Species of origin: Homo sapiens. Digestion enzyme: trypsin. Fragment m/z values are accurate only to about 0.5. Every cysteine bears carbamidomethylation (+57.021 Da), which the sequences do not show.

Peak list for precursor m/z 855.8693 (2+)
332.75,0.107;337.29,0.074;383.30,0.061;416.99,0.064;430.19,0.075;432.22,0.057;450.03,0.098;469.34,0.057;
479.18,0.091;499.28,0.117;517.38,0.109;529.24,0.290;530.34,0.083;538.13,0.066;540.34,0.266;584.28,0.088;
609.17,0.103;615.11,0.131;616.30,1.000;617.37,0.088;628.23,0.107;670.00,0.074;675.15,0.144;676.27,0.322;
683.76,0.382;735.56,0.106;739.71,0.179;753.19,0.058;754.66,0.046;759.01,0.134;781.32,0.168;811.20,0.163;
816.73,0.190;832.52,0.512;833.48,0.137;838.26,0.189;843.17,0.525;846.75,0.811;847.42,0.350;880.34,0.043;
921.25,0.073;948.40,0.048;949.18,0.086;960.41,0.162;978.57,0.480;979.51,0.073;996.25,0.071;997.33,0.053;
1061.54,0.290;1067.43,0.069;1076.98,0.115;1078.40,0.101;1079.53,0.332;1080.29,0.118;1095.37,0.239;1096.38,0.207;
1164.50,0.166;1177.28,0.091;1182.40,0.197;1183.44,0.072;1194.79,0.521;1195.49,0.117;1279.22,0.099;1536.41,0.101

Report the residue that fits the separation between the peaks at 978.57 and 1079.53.
The step is 100.96; threonine (T) has residue mass 101.05 and matches it.

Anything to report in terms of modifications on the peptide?
No, there is none to report.

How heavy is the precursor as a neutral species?
It comes to 1709.724 Da, via (m/z − 1.00728) × 2.

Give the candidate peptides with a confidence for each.
SGAEGDDTGAPHSPQER (99%)

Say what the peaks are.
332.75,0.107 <unknown>;337.29,0.074 <unknown>;383.30,0.061 <unknown>;416.99,0.064 <unknown>;430.19,0.075 <unknown>;432.22,0.057 <y3>;450.03,0.098 <unknown>;469.34,0.057 <unknown>;
479.18,0.091 <unknown>;499.28,0.117 <b6-H2O>;517.38,0.109 <b6>;529.24,0.290 <y4>;530.34,0.083 <y4 isotope>;538.13,0.066 <unknown>;540.34,0.266 <y10²⁺>;584.28,0.088 <unknown>;
609.17,0.103 <unknown>;615.11,0.131 <unknown>;616.30,1.000 <y5>;617.37,0.088 <y5 isotope>;628.23,0.107 <unknown>;670.00,0.074 <unknown>;675.15,0.144 <unknown>;676.27,0.322 <unknown>;
683.76,0.382 <y13²⁺>;735.56,0.106 <unknown>;739.71,0.179 <unknown>;753.19,0.058 <y6>;754.66,0.046 <unknown>;759.01,0.134 <unknown>;781.32,0.168 <unknown>;811.20,0.163 <unknown>;
816.73,0.190 <unknown>;832.52,0.512 <unknown>;833.48,0.137 <unknown>;838.26,0.189 <unknown>;843.17,0.525 <b10-H2O>;846.75,0.811 <p-H2O²⁺>;847.42,0.350 <unknown>;880.34,0.043 <unknown>;
921.25,0.073 <unknown>;948.40,0.048 <unknown>;949.18,0.086 <unknown>;960.41,0.162 <y9-H2O>;978.57,0.480 <y9>;979.51,0.073 <y9 isotope>;996.25,0.071 <unknown>;997.33,0.053 <unknown>;
1061.54,0.290 <y10-H2O>;1067.43,0.069 <a12>;1076.98,0.115 <unknown>;1078.40,0.101 <unknown>;1079.53,0.332 <y10>;1080.29,0.118 <unknown>;1095.37,0.239 <b12>;1096.38,0.207 <b12 isotope>;
1164.50,0.166 <b13-H2O>;1177.28,0.091 <unknown>;1182.40,0.197 <b13>;1183.44,0.072 <b13 isotope>;1194.79,0.521 <y11>;1195.49,0.117 <unknown>;1279.22,0.099 <unknown>;1536.41,0.101 <b16>

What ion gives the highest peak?
At m/z 616.30 the ion is y5, which denotes the last 5 residues (SPQER), charge 1+.

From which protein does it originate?
HEAT repeat-containing protein 6 (HEATR6, Q6AI08), residues 1112 to 1128.

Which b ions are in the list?
b6, b12, b13 and b16.

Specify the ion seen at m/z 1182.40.
The peak at m/z 1182.40 is the ion b13, which here means the first 13 residues (SGAEGDDTGAPHS), charge 1+.